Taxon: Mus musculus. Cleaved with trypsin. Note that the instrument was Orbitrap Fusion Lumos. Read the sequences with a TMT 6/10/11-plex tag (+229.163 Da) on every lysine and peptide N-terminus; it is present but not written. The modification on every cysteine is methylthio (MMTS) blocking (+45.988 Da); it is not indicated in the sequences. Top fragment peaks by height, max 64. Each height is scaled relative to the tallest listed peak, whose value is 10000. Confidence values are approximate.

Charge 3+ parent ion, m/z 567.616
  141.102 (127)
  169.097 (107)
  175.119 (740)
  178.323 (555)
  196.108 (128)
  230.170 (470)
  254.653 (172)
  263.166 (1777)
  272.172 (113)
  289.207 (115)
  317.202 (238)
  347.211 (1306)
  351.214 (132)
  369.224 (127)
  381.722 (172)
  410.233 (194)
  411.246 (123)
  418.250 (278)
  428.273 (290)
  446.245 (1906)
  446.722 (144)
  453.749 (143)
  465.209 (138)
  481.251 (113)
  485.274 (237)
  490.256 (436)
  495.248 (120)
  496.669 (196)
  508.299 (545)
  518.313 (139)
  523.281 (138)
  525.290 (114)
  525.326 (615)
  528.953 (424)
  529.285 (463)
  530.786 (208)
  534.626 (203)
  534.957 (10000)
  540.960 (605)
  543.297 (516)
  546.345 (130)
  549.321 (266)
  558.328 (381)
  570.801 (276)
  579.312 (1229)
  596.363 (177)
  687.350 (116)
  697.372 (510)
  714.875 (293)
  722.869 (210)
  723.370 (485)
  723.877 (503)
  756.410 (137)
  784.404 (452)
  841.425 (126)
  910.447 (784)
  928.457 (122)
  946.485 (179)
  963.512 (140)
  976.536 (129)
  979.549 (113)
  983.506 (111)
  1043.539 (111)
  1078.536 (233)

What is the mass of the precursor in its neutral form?
1699.826 Da, from (m/z − 1.00728) × 3.

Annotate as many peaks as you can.
- 141.102: PA-CO internal
- 169.097: PA internal
- 175.119: y1
- 230.170: tag ion
- 254.653: y4-NH3++
- 263.166: y4++
- 289.207: a1
- 317.202: b1
- 347.211: y6++
- 351.214: PPR internal
- 381.722: y7-H3PO4++
- 410.233: y8-H3PO4++
- 411.246: y3-NH3
- 418.250: a2
- 428.273: y3
- 446.245: b2
- 453.749: y9-H3PO4++
- 508.299: y4-NH3
- 525.290: b3-H2O
- 525.326: y4
- 530.786: y11-H3PO4++
- 534.957: precursor-H3PO4+++
- 543.297: b3
- 579.312: y12-H3PO4++
- 596.363: y5
- 697.372: b5
- 714.875: b13-H3PO4++
- 756.410: a6
- 784.404: b6
- 841.425: b7
- 910.447: b8-H3PO4
- 963.512: y10-H3PO4
- 1078.536: b10-H3PO4

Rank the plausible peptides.
SEPPGSGS[Phospho]PAPPRR
Posterior probability: 99%

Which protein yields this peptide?
G patch domain-containing protein 8 (Gpatch8, A2A6A1), residues 728 to 741.

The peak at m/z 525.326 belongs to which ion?
m/z: 525.326 | Ion: y4 | Description: the last 4 residues (PPRR), charge 1+

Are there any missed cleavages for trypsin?
No cut occurred after R13, so the count is 1.